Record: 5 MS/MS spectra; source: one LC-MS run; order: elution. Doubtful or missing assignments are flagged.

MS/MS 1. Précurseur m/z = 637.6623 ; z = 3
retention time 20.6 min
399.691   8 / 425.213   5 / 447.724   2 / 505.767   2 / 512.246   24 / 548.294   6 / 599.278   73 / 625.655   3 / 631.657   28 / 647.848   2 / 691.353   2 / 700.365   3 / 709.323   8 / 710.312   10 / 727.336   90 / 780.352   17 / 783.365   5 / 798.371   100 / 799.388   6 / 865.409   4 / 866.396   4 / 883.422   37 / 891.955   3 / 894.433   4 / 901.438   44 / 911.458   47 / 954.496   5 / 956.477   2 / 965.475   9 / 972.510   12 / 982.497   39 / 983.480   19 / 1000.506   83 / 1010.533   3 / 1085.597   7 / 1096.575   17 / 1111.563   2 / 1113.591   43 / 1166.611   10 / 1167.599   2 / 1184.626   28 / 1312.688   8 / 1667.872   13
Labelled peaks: no assignments
Top hit: unidentified

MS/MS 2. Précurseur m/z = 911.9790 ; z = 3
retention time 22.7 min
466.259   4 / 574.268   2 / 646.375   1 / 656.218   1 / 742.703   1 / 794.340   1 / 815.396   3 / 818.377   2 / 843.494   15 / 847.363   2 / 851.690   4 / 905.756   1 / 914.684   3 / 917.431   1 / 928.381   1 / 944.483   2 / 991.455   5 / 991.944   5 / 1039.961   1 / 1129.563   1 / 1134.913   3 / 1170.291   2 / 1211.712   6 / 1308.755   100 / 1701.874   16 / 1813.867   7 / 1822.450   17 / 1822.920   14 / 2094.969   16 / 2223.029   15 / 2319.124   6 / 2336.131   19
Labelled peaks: no assignments
Top hit: not identified

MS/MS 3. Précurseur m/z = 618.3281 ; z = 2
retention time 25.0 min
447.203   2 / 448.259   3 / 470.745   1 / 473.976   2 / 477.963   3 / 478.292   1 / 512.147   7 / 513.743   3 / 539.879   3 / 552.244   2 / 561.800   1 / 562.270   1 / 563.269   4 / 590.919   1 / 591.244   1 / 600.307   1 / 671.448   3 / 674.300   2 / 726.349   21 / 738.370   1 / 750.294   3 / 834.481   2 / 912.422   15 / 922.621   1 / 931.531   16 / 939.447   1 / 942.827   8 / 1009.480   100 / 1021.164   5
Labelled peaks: 448.26 = y4 | 726.35 = y6 +YD | 912.42 = y7 +W | 1009.48 = y8 +P | 447.20 = internal PWY | 750.29 = internal PWYDGM
Top hit: LLPWYDGMLK
Assignment confidence: 0.75

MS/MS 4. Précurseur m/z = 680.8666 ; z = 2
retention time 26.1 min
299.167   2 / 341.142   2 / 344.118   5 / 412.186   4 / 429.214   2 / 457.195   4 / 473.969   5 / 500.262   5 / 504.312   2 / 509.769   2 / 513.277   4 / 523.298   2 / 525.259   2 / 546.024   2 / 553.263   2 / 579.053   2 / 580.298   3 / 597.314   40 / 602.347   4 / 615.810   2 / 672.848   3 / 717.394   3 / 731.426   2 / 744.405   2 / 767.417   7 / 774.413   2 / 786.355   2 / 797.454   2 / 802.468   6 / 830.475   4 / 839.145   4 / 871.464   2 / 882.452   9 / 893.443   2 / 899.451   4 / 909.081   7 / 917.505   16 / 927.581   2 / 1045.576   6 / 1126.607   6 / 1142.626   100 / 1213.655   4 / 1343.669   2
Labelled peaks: 504.31 = y4 | 802.47 = y7 +ALN | 917.51 = y8 +D | 1045.58 = y9 +Q | 1142.63 = y10 +P | 1213.66 = y11 +A | 341.14 = internal PQD
Top hit: FAPQDALNFLPK
Assignment confidence: 0.85
Precursor mass error: -0.0 ppm

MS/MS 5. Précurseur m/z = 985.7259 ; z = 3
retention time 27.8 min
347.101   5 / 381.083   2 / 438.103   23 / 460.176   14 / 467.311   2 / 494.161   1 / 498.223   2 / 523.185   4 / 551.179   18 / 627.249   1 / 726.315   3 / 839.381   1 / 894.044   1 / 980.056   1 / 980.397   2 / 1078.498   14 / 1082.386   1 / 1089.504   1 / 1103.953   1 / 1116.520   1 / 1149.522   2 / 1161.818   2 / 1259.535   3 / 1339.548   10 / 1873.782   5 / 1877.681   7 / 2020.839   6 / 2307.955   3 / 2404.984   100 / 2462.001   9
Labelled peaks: no assignments
Top hit: not identified

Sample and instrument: The sample is from Pythium sp. PV So7. Experimental condition: strain: Pi-S; material: cell-free culture filtrate; medium: Sabouraud dextrose broth; time: 7 days; treatment: 25 °C (ambient temperature). Digest: trypsin. Instrument used: Bruker Daltonics micrOTOF series.